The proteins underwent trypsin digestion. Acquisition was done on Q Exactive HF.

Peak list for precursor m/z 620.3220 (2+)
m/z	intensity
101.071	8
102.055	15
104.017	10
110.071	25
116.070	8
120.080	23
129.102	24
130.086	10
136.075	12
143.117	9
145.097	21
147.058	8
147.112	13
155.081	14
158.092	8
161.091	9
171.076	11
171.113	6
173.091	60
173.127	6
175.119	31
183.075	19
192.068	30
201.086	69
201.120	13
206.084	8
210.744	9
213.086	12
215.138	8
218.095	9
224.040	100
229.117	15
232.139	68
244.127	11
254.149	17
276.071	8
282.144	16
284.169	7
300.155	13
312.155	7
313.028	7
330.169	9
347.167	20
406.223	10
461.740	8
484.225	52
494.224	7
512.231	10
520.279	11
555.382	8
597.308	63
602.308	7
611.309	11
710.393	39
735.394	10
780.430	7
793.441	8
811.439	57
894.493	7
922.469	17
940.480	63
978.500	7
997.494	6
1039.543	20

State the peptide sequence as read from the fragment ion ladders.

Precursor (2+) at m/z 620.3220: neutral mass 1238.629 Da.

The y ladder begins at 19.018 (water plus a proton) and is read from the C-terminus:
y1 175.119: +156.101 = R
y2 232.139: +57.020 = G
y3 347.167: +115.028 = D
y4 484.225: +137.058 = H
y5 597.308: +113.083 = L/I
y6 710.393: +113.085 = L/I
y7 811.439: +101.046 = T
y8 940.480: +129.041 = E
y9 1039.543: +99.063 = V
From: last y ion; to: whole peptide (MH+); difference: 200.09 = tentatively A + E, order unknown

From the N-terminus, the b series, with one proton (1.007) as its origin:
b2 201.086: +200.079 = tentatively A + E, or C + P, order unknown
b3 300.155: +99.069 = V

Together the steps give (200.079 Da)VETLLHDGR, with each open stretch written as its mass. Leu and Ile weigh the same, so both are written L.

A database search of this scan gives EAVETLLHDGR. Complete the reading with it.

The gap of 200.079 is EA, calculated 200.080.
The peptide's calculated mass is 1238.626 Da.

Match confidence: near certain
Fragment annotation:
  175.119 y1
  232.139 y2
  347.167 y3
  484.225 y4
  597.308 y5
  710.393 y6
  811.439 y7
  406.223 y7++
  940.480 y8
  1039.543 y9
  520.279 y9++
  201.086 b2
  300.155 b3
  158.092 y1-NH3
  922.469 y8-H2O
  461.740 y8-H2O++
  183.075 b2-H2O
  282.144 b3-H2O
  512.231 b5-H2O
  102.055 a1
  173.091 a2
  611.309 precursor-H2O++
  143.117 int. AV-CO
  171.113 int. AV
  215.138 int. TL
  229.117 int. VE
  110.071 imm H